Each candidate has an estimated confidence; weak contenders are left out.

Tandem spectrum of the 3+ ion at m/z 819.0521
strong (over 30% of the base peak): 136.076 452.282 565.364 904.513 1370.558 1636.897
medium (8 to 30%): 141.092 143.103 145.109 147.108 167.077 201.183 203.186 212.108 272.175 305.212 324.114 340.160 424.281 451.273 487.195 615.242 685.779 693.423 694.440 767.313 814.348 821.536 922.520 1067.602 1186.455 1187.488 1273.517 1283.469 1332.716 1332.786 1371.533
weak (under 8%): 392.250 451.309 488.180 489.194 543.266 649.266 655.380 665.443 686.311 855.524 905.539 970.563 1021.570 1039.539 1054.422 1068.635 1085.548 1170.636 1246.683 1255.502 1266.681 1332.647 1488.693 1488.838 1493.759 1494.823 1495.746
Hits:
1) (itraq8)-FIQQTYPSGGEEQAQYC(mmts)R [99%]
Elemental formula: C99[13C]7H159N28[15N]O34S2; Monoisotopic mass: 2454.1251 Da; Share of listed intensity explained: 49%; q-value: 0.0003; Source protein: Programmed cell death 6-interacting protein (PDCD6IP, Q8WUM4); Protein positions: 24-41; Species: Homo sapiens; Residues the ladder does not order: Q4-T5, G9-E12, Q13-A14, Q15-Y16, C17-R18
What each peak is: 452.28 is b1, 136.08 is imm(Y), 565.36 is b2, 1370.56 is y12, 904.51 is b5-H2O, 693.42 is b3, 814.35 is y6, 922.52 is b5, 324.11 is y2, 424.28 is a1, 615.24 is y4, 1067.60 is b6-H2O, 1186.46 is y10, 1273.52 is y11, 305.21 is intact tag, 685.78 is y12++, 767.31 is y13++, 1054.42 is y8-H2O, 1255.50 is y11-H2O, 1495.75 is b11-NH3

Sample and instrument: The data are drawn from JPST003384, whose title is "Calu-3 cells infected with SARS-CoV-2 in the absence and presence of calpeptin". This one is from Homo sapiens. Conditions of this sample: strain: Calu-3; material: cells. The proteins underwent trypsin digestion. Analysis was carried out on TripleTOF 5600.